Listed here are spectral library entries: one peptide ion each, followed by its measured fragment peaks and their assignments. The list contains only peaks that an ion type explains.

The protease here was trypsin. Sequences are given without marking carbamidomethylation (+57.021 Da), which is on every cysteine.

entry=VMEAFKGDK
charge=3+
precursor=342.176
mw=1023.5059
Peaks
    moz: 794.402 int: 9 annotation: y7
    moz: 665.360 int: 19 annotation: y6
    moz: 594.323 int: 8 annotation: y5
    moz: 447.255 int: 8 annotation: y4
    moz: 388.700 int: 10 annotation: y7-H2O++
    moz: 319.161 int: 16 annotation: y3
    moz: 276.171 int: 5 annotation: FK internal
    moz: 261.090 int: 13 annotation: ME internal
    moz: 233.095 int: 20 annotation: ME-CO internal
    moz: 203.121 int: 12 annotation: a2
    moz: 147.113 int: 24 annotation: y1
    moz: 130.086 int: 17 annotation: y1-NH3
    moz: 129.102 int: 49 annotation: y1-H2O
    moz: 120.081 int: 14 annotation: immonium F
    moz: 104.053 int: 40 annotation: immonium M
    moz: 102.055 int: 4 annotation: immonium E
    moz: 84.081 int: 32 annotation: immonium K-NH3
    moz: 84.045 int: 4 annotation: immonium E-H2O
    moz: 72.081 int: 100 annotation: immonium V
//
Confidence: secure